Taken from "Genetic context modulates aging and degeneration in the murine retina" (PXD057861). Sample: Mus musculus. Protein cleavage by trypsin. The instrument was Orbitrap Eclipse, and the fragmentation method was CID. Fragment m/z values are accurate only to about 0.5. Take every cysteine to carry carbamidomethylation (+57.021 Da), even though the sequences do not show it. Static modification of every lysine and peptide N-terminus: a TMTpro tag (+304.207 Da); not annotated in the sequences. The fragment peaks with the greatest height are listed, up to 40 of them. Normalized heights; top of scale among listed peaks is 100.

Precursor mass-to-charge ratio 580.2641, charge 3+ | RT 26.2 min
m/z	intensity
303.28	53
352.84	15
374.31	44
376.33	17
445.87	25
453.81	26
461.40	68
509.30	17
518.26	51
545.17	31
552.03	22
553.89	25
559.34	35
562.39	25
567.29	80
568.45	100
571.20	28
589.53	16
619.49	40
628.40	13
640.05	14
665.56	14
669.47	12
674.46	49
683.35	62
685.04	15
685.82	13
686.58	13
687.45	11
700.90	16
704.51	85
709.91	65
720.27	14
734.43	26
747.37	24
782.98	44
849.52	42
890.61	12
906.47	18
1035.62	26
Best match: AGGEDDGEDQSAGAR
Estimated confidence: 99%
Also possible: none
Elemental formula: C61[13C]7H108N20[15N]2O31
Calculated mass: 1737.7726 Da
Precursor mass error: -1.2 ppm
Species: Mus musculus
Precursor neutral mass: 1737.770 Da
Residues whose order the peaks leave open: G2-E4
Annotation:
303.28,y3
352.84,y7(2+)
374.31,y4
376.33,b1
445.87,y9(2+)
453.81,b7(2+)
461.40,y5
509.30,b8-H2O(2+)
518.26,b8(2+)
552.03,y11-H2O(2+)
589.53,y6
619.49,b4
640.05,b10(2+)
674.46,b11-H2O(2+)
683.35,b11(2+)
704.51,y7
709.91,b12-H2O(2+)
734.43,b5
747.37,b13(2+)
782.98,b14(2+)
849.52,b6
890.61,y9
906.47,b7
1035.62,b8